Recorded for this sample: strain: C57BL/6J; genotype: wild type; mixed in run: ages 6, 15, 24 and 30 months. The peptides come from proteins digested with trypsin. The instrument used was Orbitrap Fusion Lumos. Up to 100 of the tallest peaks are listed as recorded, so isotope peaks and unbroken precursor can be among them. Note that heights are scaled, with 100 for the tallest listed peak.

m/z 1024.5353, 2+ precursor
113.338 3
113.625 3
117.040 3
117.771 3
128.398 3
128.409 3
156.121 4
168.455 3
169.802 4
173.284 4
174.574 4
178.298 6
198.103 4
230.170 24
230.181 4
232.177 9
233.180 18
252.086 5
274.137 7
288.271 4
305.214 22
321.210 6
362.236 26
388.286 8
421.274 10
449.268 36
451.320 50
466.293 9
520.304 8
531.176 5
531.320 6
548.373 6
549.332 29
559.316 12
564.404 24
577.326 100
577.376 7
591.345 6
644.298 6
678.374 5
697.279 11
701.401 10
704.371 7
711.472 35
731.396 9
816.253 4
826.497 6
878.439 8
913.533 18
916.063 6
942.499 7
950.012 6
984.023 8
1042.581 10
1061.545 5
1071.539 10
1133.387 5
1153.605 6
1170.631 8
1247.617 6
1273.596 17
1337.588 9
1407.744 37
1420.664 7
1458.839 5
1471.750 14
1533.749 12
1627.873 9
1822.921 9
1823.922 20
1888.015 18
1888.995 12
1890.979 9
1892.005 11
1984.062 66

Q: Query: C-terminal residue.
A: K, lysine.

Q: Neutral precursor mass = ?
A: The neutral mass is 2047.056 Da, from (m/z − 1.00728) × 2.

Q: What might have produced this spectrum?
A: (+304.21)-GSQPGM(+15.99)QESDFLK(+304.21), firm, 99%

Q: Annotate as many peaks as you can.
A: [(451.320, "y1"), (564.404, "y2"), (711.472, "y3"), (826.497, "y4"), (913.533, "y5"), (1042.581, "y6"), (1170.631, "y7"), (1471.750, "y10"), (362.236, "b1"), (449.268, "b2"), (577.326, "b3"), (731.396, "b5"), (878.439, "b6"), (1337.588, "b10"), (1153.605, "y7-NH3"), (1407.744, "y10-CH4SO"), (559.316, "b3-H2O"), (942.499, "b7-CH4SO"), (1071.539, "b8-CH4SO"), (1273.596, "b10-CH4SO"), (1420.664, "b11-CH4SO"), (1533.749, "b12-CH4SO"), (421.274, "a2"), (549.332, "a3"), (305.214, "intact tag")]

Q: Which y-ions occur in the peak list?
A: y1, y2, y3, y4, y5, y6, y7 and y10.

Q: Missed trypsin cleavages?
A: No.

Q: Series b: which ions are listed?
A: b1, b2, b3, b5, b6 and b10.